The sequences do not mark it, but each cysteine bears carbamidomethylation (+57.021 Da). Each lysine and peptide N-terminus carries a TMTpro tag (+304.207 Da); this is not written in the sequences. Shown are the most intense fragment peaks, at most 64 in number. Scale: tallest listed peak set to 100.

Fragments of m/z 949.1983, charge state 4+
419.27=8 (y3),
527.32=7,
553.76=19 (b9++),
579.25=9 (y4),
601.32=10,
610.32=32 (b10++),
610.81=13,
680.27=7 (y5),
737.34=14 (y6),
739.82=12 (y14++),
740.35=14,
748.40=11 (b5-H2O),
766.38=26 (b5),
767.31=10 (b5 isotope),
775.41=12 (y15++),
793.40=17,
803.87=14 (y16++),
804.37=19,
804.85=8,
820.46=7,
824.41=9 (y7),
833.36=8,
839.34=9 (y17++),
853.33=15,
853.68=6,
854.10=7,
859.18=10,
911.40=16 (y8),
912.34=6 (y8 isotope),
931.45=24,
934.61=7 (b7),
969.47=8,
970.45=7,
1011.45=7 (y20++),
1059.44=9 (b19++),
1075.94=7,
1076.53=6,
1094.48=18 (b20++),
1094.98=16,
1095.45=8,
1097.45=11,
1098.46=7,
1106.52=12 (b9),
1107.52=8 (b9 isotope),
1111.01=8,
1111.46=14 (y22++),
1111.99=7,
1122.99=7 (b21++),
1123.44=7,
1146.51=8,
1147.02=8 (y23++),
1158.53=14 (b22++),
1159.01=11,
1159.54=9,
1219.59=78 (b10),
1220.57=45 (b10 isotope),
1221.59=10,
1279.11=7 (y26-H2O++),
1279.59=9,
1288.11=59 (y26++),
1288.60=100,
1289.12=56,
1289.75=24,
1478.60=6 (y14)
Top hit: SEGSTPADGLPGEAAEDDLAGAPALSQASSGTCFPR
Match probability: 0.99
Modifications: only the fixed ones
Elemental formula: C152[13C]7H250N42[15N]2O61S
Calculated mass: 3792.7709 Da
Matched intensity: 52%
Protein match: SURP and G-patch domain-containing protein 2 (SUGP2, Q8IX01)
Protein positions: 915-950
Protein's organism: Homo sapiens
Order taken from the database: S1-T5, P6-A7, D8-G9, P11-E13, A15-E16, D17-L19, P23-A28, F34-R36

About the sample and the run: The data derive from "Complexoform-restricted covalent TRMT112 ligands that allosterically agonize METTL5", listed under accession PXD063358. Sample: Homo sapiens. The sample: strain: Ramos; material: cells; extract: streptavidin enrichment of probe-labelled proteins (protein-directed ABPP); method: TMT multiplex, MS3, Orbitrap; multiplexed conditions: DMSO or competitors FWG-1A, FWG-1B, FWG-2A, FWG-2B (50 µM, 3 h) followed by alkyne probes FWG-3A, FWG-3B, FWG-4A, FWG-4B (10 µM, 1 h); fraction: 04. enzyme=trypsin. The fragmentation method was CID. Fragment tolerance: 0.5 m/z.